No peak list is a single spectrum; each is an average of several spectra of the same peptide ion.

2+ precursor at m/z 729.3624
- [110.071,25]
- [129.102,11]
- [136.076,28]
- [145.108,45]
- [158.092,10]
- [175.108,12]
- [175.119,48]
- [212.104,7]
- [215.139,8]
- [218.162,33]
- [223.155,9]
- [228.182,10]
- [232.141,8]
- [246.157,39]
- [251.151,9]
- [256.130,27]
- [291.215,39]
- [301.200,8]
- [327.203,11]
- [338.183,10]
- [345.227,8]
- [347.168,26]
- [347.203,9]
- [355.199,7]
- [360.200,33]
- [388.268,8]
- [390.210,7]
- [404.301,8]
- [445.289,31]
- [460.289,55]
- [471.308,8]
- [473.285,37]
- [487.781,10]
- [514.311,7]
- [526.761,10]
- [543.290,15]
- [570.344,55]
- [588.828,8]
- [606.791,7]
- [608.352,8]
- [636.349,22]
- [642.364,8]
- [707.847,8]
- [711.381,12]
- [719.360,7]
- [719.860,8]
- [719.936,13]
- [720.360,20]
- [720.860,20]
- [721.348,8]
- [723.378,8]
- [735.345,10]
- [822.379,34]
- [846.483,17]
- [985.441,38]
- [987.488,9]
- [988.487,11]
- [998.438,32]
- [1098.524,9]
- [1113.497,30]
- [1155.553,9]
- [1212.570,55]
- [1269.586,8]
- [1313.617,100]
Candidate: [iTRAQ4plex]-TGGLYSC[Carbamidomethyl]DITAR [0.99]
Modifications: an iTRAQ 4-plex tag on the N-terminus and carbamidomethylation on C7
Calculated monoisotopic mass: 1456.7102 Da
Intensity explained: 52%
Assigned peaks: 136.076 is immonium Y, 145.108 is cleaved tag, 158.092 is y1-NH3, 175.119 is y1, 215.139 is internal-IT, 218.162 is a1, 246.157 is b1, 347.203 is y3, 360.200 is b3, 445.289 is a4, 460.289 is y4, 473.285 is b4, 606.791 is y11 2+, 608.352 is a5, 636.349 is b5, 720.360 is prec-H2O 2+, 720.860 is prec-H2O 2+ M+1, 723.378 is b6, 735.345 is y6, 822.379 is y7, 985.441 is y8, 998.438 is b8, 1098.524 is y9, 1155.553 is y10, 1212.570 is b10

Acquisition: Origin (species): Plasmodium falciparum. Fragmentation = HCD.